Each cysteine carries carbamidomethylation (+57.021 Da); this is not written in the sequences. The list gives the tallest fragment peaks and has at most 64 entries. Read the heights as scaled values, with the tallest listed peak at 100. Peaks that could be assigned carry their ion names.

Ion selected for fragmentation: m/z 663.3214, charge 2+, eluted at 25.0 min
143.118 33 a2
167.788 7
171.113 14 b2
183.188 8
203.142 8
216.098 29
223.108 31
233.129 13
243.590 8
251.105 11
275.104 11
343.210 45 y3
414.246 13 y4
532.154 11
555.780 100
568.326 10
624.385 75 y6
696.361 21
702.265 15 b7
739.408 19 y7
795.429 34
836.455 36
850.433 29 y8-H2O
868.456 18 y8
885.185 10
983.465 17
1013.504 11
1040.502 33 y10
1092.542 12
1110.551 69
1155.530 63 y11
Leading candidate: AVDGDEDPLAPAR
Reliability: 0.99
Calculated monoisotopic mass: 1324.6259 Da
Backbone bonds with an ion: 7 of 12
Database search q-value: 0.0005

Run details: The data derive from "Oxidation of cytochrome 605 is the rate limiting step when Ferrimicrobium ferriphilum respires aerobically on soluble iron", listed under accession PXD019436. The sample derives from Ferrimicrobium acidiphilum DSM 19497. Sample details: strain: DSM 19497; material: cells. The protease used was trypsin. Measured on Orbitrap Fusion (HCD).